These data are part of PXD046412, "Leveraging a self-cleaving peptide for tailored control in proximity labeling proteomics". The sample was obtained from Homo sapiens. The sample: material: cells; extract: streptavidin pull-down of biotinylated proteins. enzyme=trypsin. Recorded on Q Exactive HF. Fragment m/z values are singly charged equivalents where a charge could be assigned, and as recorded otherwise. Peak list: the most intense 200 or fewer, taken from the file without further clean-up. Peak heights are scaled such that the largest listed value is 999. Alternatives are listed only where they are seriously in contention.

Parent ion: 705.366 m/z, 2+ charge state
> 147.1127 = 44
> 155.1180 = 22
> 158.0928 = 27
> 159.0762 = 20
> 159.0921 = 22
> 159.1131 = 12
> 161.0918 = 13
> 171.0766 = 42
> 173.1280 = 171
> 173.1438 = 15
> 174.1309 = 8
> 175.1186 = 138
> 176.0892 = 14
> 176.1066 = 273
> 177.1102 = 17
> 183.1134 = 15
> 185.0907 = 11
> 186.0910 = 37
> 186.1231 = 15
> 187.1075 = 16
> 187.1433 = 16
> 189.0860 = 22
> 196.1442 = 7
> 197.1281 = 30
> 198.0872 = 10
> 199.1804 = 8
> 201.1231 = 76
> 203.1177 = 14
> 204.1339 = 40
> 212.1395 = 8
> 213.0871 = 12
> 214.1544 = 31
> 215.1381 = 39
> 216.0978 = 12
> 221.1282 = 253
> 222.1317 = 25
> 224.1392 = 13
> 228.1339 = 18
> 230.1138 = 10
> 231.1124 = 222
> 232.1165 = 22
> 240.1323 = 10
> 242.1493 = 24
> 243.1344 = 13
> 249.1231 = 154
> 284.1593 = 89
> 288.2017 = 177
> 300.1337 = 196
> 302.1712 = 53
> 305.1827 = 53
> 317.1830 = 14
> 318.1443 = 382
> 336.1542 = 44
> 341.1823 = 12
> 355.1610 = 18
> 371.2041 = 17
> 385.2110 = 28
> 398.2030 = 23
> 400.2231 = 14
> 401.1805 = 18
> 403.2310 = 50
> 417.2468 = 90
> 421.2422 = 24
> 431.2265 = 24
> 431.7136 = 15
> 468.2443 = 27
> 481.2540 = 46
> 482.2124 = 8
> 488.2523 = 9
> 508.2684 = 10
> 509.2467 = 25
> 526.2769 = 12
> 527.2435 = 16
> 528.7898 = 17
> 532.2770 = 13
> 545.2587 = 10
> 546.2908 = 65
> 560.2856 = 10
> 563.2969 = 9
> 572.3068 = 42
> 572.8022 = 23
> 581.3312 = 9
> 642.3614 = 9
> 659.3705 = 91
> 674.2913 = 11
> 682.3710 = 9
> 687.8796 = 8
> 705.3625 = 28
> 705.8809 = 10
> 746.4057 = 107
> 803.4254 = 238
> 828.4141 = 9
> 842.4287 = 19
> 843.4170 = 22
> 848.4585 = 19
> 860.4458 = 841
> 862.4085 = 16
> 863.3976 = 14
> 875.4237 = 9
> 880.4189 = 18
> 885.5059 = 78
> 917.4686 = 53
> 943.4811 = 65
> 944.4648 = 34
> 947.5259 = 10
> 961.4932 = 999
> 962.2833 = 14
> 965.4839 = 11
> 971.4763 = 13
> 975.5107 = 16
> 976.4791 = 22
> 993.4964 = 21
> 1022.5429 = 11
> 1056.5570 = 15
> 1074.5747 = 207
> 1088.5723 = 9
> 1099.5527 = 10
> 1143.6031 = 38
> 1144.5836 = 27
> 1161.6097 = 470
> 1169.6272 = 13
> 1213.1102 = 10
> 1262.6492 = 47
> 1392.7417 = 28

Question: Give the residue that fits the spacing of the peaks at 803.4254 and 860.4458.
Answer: The spacing of 57.0204 matches glycine (G), whose residue mass is 57.0215.

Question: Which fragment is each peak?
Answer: 158.0928: y1-NH3 | 159.0762: int(TG) | 161.0918: int(TS-CO) | 171.0766: int(TS-H2O) | 173.1280: int(SL-CO) | 174.1309: int(SL-CO) M+1 | 175.1186: y1 | 183.1134: int(SL-H2O) | 187.1433: int(LT-CO) | 189.0860: int(TS) | 197.1281: int(LT-H2O) | 198.0872: int(TGG-H2O) | 201.1231: int(SL) | 215.1381: int(LT) | 216.0978: int(TGG) | 221.1282: a2 | 222.1317: a2 M+1 | 231.1124: b2-H2O | 232.1165: b2-H2O M+1 | 243.1344: int(LE) | 249.1231: b2 | 284.1593: int(TSL-H2O) | 288.2017: y2 | 302.1712: int(TSL) | 318.1443: b3-H2O | 336.1542: b3 | 400.2231: y3-NH3 | 417.2468: y3 | 431.2265: b4-H2O | 481.2540: y9++ | 528.7898: y10-H2O++ | 532.2770: b5-H2O | 546.2908: y4 | 572.3068: y11-H2O++ | 659.3705: y5 | 705.3625: prec++ | 746.4057: y6 | 803.4254: y7 | 842.4287: y8-H2O | 843.4170: y8-NH3 | 860.4458: y8 | 943.4811: y9-H2O | 944.4648: y9-NH3 | 961.4932: y9 | 993.4964: b10 | 1056.5570: y10-H2O | 1074.5747: y10 | 1143.6031: y11-H2O | 1144.5836: y11-NH3 | 1161.6097: y11 | 1262.6492: y12

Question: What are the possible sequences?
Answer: FTSLTGGSLEELR (high)

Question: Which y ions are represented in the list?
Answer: y1, y2, y3, y4, y5, y6, y7, y8, y9, y10, y11 and y12.